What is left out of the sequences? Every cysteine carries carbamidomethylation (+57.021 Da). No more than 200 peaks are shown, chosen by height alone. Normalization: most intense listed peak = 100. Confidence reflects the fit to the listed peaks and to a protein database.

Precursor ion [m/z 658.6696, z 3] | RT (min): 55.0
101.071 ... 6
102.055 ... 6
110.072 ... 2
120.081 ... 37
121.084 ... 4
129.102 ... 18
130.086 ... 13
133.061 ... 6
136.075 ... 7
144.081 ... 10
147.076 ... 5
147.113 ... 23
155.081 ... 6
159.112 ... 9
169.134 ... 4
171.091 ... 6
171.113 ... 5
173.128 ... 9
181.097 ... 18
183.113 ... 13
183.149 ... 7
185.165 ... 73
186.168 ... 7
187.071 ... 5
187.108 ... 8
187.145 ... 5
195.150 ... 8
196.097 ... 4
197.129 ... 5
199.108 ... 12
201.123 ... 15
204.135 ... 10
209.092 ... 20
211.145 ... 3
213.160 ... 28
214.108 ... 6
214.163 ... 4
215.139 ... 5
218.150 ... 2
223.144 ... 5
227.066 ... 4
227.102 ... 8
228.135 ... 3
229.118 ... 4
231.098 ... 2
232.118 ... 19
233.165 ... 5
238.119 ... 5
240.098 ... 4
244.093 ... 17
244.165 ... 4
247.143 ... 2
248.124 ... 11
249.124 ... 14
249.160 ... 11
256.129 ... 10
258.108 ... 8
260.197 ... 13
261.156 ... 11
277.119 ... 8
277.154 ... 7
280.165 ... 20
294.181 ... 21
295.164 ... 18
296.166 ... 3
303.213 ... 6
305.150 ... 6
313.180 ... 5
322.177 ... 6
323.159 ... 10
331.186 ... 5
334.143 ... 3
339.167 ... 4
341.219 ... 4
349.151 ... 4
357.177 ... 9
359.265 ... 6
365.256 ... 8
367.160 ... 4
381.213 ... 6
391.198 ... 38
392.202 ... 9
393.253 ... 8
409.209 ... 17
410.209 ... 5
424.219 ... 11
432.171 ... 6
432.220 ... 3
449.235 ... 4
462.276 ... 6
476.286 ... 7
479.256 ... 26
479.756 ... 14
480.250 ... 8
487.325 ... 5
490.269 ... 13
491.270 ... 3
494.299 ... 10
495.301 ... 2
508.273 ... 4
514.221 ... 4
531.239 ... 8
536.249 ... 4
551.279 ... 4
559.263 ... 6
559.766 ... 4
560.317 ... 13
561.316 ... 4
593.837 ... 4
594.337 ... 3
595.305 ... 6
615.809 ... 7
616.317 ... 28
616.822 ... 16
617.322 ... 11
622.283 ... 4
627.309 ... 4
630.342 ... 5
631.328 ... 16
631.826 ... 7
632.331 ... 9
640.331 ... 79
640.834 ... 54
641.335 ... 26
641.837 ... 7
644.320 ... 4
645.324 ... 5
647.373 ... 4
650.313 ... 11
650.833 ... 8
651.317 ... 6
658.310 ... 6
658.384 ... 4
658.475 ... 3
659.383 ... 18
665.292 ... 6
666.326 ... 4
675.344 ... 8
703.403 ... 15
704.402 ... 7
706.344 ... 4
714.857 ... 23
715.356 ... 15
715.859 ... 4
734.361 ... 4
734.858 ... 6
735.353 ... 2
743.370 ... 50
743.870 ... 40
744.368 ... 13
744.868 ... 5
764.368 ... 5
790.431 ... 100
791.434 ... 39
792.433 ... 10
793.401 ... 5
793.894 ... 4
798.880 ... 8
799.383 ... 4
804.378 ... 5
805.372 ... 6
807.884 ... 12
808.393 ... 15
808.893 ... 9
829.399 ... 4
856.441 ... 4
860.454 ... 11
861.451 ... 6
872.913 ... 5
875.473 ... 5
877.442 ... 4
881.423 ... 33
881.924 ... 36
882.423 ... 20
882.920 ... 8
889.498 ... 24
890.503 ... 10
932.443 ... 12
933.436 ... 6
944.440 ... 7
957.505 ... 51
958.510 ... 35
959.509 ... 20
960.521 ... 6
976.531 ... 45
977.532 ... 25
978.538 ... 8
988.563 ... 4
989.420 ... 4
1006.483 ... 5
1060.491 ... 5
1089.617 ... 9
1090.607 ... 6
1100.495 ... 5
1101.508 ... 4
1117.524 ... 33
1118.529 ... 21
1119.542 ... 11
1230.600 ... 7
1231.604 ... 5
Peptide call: VIFEGPTLGQQEDQERK 99%
Molecular formula: C85H136N24O30
Cleavages seen: 14 of 16
Precursor neutral mass: 1972.987 Da
Assignments: y1 = 147.113, y2 = 303.213, y4 = 560.317, y5 = 675.344, y6 = 804.378, y7 = 932.443, y8 = 1060.491, y9 = 1117.524, y9^2+ = 559.263, y10 = 1230.600, y10^2+ = 615.809, y11^2+ = 666.326, y12^2+ = 714.857, y13^2+ = 743.370, y14^2+ = 807.884, y15^2+ = 881.423, b2 = 213.160, y1-18 = 129.102, y1-17 = 130.086, y9-17 = 1100.495, y12-17^2+ = 706.344, y13-18^2+ = 734.361, y13-17^2+ = 734.858, y14-18^2+ = 798.880, y15-17^2+ = 872.913, b2-18 = 195.150, a2 = 185.165, internal-GPT-18 = 238.119, internal-GPT = 256.129, immonium Q = 101.071, immonium E = 102.055, immonium F = 120.081, immonium F isotope = 121.084, a2 isotope = 186.168, b2 isotope = 214.163, y9^2+ isotope = 559.766, y4 isotope = 561.316, y12^2+ isotope = 715.356, y12^2+ 2nd isotope = 715.859, y13^2+ isotope = 743.870, y13^2+ 2nd isotope = 744.368, y13^2+ 3rd isotope = 744.868, y14-18^2+ isotope = 799.383, y14^2+ isotope = 808.393, y14^2+ 2nd isotope = 808.893, y15^2+ isotope = 881.924, y15^2+ 2nd isotope = 882.423, y15^2+ 3rd isotope = 882.920, y9-17 isotope = 1101.508, y9 isotope = 1118.529, y9 2nd isotope = 1119.542, y10 isotope = 1231.604

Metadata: The sample is from Homo sapiens. Peptides were fragmented with HCD.